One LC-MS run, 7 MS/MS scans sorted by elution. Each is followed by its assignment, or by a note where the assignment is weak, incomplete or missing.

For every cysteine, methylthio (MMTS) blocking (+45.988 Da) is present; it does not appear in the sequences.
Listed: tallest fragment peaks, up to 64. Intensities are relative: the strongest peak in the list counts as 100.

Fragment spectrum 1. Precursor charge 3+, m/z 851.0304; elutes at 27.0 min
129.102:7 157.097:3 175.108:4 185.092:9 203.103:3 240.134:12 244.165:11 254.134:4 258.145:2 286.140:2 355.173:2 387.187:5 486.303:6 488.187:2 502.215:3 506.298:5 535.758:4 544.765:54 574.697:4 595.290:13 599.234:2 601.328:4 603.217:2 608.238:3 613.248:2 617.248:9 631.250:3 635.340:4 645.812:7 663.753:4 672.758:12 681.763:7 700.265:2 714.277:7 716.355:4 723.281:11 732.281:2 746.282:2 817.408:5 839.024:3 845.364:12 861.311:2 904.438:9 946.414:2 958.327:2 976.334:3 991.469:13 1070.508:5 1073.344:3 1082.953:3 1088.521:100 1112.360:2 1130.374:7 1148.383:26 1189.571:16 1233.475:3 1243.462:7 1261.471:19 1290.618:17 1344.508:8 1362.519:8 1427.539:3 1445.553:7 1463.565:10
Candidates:
1) EKEDEDDDDGITTPSSTDDNKPK | very high, 99%
Calculated mass: 2550.0729 Da | Cleavages seen: 18 of 22 | Protein: Uncharacterized protein (POCTA_138.1.T0120036, A0A8S1SJL5) | Observed mass: 2550.069 Da
Ion assignments: y1-18 (129.102) | int. TT-28 (175.108) | b3-18^2+ (185.092) | int. TT (203.103) | b2-18 (240.134) | y2 (244.165) | b2 (258.145) | int. DGI (286.140) | b3 (387.187) | y4 (486.303) | b4 (502.215) | y10-18^2+ (535.758) | y10^2+ (544.765) | b10^2+ (574.697) | y11^2+ (595.290) | y5 (601.328) | b5-18 (613.248) | b5 (631.250) | y12^2+ (645.812) | b12-18^2+ (672.758) | b12^2+ (681.763) | y6 (716.355) | b13-18^2+ (723.281) | b13^2+ (732.281) | b6 (746.282) | y7 (817.408) | prec-17^3+ (845.364) | b7 (861.311) | y8 (904.438) | b8-18 (958.327) | b8 (976.334) | y9 (991.469) | y10-18 (1070.508) | y20^2+ (1082.953) | y10 (1088.521) | b10-18 (1130.374) | b10 (1148.383) | y11 (1189.571) | a11 (1233.475) | b11-18 (1243.462) | b11 (1261.471) | y12 (1290.618) | b12-18 (1344.508) | b12 (1362.519) | b13-18 (1445.553) | b13 (1463.565)

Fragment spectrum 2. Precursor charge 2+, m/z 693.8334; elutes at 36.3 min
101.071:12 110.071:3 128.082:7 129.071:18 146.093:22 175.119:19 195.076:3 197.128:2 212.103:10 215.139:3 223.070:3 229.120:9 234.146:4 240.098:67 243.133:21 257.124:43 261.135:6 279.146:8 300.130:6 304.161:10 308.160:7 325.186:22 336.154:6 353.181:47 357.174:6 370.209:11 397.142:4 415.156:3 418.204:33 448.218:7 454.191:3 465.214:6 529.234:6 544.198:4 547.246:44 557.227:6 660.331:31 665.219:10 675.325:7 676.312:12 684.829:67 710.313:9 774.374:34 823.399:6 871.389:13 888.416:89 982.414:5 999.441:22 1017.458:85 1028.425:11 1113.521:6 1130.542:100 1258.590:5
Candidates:
1) QQLENNLENER | very high, 99%
Calculated mass: 1385.6535 Da | Cleavages seen: 10 of 10 | Protein: Uncharacterized protein (POCTA_138.1.T0670302, A0A8S1VMF5) | Observed mass: 1385.652 Da
Ion assignments: a1 (101.071) | y1 (175.119) | int. LE-28 (215.139) | b2-17 (240.098) | int. LE (243.133) | b2 (257.124) | y2 (304.161) | b3-17 (353.181) | int. LEN (357.174) | b3 (370.209) | y3 (418.204) | y4-18 (529.234) | y4 (547.246) | y5 (660.331) | prec-18^2+ (684.829) | b6-17 (710.313) | y6 (774.374) | b7-17 (823.399) | y7-17 (871.389) | y7 (888.416) | y8-18 (999.441) | y8 (1017.458) | y9-17 (1113.521) | y9 (1130.542) | y10 (1258.590)

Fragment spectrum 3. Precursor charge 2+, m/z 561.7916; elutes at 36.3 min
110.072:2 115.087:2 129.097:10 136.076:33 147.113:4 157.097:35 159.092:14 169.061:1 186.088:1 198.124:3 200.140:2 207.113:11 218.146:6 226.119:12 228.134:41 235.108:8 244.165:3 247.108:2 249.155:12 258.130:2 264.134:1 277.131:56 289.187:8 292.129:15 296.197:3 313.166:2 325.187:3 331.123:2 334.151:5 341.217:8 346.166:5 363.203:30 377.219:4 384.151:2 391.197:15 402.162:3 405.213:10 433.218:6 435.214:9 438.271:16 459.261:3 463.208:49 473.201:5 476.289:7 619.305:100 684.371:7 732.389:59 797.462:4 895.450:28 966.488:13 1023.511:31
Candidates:
1) VGAYIGSADAAK | very high, 99%
Calculated mass: 1121.5717 Da | Cleavages seen: 7 of 11 | Protein: Uncharacterized protein (POCTA_138.1.T0120036, A0A8S1SJL5) | Observed mass: 1121.569 Da
Ion assignments: imm. Y (136.076) | y1 (147.113) | b2 (157.097) | a3 (200.140) | int. AY-28 (207.113) | b3 (228.134) | int. AY (235.108) | y3 (289.187) | int. GAY (292.129) | int. GSAD (331.123) | a4 (363.203) | b4 (391.197) | int. GAYI (405.213) | y7 (619.305) | y8 (732.389) | y9 (895.450) | y10 (966.488) | y11 (1023.511)

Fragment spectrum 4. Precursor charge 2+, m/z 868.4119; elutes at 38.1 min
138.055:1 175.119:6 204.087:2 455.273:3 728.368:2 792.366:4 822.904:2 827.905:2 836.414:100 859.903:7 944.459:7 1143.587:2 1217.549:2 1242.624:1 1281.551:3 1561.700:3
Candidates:
1) LANRPNYDNIAM(+15.99)GDR | high, 90%
Calculated mass: 1734.8108 Da | Cleavages seen: 4 of 14 | Observed mass: 1734.809 Da
Ion assignments: y1 (175.119) | b4 (455.273) | y7-64 (728.368) | y7 (792.366) | prec-64^2+ (836.414) | prec-17^2+ (859.903) | b8 (944.459) | y11-64 (1217.549) | b11 (1242.624) | y11 (1281.551) | b14 (1561.700)

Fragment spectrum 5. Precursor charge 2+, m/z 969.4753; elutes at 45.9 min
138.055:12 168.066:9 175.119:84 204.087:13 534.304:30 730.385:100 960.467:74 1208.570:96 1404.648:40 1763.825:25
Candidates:
1) LTYRPNYQGDAAQIGDR | low, 60%
2) anything else | low, 40%
Observed mass: 1936.936 Da
Ion assignments: y1 (175.119) | b4 (534.304) | y7 (730.385) | prec-18^2+ (960.467) | b10 (1208.570) | y13 (1404.648) | b16 (1763.825)

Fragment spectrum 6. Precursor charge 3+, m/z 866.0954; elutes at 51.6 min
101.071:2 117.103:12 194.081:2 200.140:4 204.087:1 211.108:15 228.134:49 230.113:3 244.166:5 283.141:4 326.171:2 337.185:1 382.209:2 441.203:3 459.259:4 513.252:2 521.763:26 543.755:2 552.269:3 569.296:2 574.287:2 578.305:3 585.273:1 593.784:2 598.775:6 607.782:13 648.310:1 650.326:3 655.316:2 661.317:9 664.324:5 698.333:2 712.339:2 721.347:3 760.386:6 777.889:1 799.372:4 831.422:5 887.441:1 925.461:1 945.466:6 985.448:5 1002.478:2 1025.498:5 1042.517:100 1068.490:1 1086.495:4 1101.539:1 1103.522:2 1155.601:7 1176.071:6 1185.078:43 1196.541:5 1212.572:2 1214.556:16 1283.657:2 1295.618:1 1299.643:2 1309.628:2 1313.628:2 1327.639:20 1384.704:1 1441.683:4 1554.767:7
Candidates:
1) VQPEVDKETGETQIPNAVSDNTPK | very high, 99%
Calculated mass: 2595.2664 Da | Cleavages seen: 13 of 23 | Observed mass: 2595.264 Da
Ion assignments: imm. Q (101.071) | a2 (200.140) | b2-17 (211.108) | b2 (228.134) | int. TQ (230.113) | y2 (244.166) | int. PNA (283.141) | int. PEV (326.171) | int. PNAV (382.209) | y4 (459.259) | y10-17^2+ (513.252) | y10^2+ (521.763) | y11-18^2+ (569.296) | y5 (574.287) | y11^2+ (578.305) | b12-18^2+ (648.310) | y6 (661.317) | int. PEVDKE (698.333) | b13-18^2+ (712.339) | b13^2+ (721.347) | y7 (760.386) | b14^2+ (777.889) | y8 (831.422) | b8 (925.461) | y9 (945.466) | y10-17 (1025.498) | y10 (1042.517) | y11 (1155.601) | y22-18^2+ (1176.071) | y22^2+ (1185.078) | b11 (1212.572) | y12 (1283.657) | b12-18 (1295.618) | b12 (1313.628) | y13 (1384.704) | b13 (1441.683) | b14 (1554.767)

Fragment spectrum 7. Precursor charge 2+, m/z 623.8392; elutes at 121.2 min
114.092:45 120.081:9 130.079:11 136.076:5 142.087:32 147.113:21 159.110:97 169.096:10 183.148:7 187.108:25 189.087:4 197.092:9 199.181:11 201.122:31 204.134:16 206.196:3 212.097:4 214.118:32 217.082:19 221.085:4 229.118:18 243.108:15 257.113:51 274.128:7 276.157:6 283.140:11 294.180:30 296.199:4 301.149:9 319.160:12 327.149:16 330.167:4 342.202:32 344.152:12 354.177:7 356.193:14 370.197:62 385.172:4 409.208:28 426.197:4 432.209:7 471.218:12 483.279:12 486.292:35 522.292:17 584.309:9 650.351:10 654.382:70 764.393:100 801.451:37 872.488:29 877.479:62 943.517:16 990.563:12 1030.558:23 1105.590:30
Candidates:
1) (+42.01)-VDLINQIDFK | very high, 99%
Calculated mass: 1245.6605 Da | Cleavages seen: 9 of 9 | Observed mass: 1245.664 Da
Ion assignments: a1 (114.092) | imm. F (120.081) | b1 (142.087) | y1 (147.113) | a2 (229.118) | int. NQ (243.108) | b2 (257.113) | y2 (294.180) | a3 (342.202) | int. INQ (356.193) | b3 (370.197) | y3 (409.208) | int. NQID (471.218) | b4 (483.279) | y4 (522.292) | y5 (650.351) | y6 (764.393) | y7 (877.479) | y8 (990.563) | y9 (1105.590)

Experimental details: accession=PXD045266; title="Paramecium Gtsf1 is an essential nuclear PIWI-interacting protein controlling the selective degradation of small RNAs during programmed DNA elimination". The sample was taken from Paramecium triaurelia. Sample details: strain: 51; material: whole cells; time: about 1.5 h before onset of autogamy; extract: anti-FLAG immunoprecipitation. The peptides come from proteins digested with trypsin. Mass spectrometer used: LTQ Orbitrap Elite.